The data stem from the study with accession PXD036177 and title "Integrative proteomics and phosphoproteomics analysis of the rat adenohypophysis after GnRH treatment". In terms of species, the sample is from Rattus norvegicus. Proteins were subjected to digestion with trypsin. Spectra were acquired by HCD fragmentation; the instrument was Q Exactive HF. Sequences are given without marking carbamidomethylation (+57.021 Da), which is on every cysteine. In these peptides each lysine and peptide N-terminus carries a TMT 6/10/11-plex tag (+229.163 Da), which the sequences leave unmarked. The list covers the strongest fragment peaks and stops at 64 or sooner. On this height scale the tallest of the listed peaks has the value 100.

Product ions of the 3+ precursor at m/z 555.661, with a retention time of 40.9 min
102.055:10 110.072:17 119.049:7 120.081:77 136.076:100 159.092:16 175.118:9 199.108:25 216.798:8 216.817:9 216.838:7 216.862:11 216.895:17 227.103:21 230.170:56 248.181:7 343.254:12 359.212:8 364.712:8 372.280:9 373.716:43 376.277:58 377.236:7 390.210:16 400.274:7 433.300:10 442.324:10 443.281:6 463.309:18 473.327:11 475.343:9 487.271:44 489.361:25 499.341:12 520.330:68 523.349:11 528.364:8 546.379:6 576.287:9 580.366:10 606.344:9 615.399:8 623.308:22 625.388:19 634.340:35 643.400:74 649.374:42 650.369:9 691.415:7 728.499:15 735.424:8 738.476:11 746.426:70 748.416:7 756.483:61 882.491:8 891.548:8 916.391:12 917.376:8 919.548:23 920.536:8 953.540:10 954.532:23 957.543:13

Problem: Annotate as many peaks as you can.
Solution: 376.277 y1; 463.309 y2; 520.330 y3; 649.374 y4; 746.426 y5; 373.716 y5^2+; 343.254 b1; 442.324 b2; 643.400 b4; 756.483 b5; 919.548 b6; 364.712 y5-H2O^2+; 625.388 b4-H2O; 738.476 b5-H2O; 891.548 a6; 199.108 int(PE-CO); 227.103 int(PE); 102.055 E immonium; 136.076 Y immonium; 230.170 cleaved tag

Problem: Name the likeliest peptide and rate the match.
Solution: LVNSLYPEGSK
Reliability: secure

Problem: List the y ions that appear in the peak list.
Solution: y1, y2, y3, y4 and y5.

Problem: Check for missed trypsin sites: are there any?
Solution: Missed cleavages: none.

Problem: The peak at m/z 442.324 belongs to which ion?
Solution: At m/z 442.324 the ion is b2, which denotes the first 2 residues (LV), charge 1+.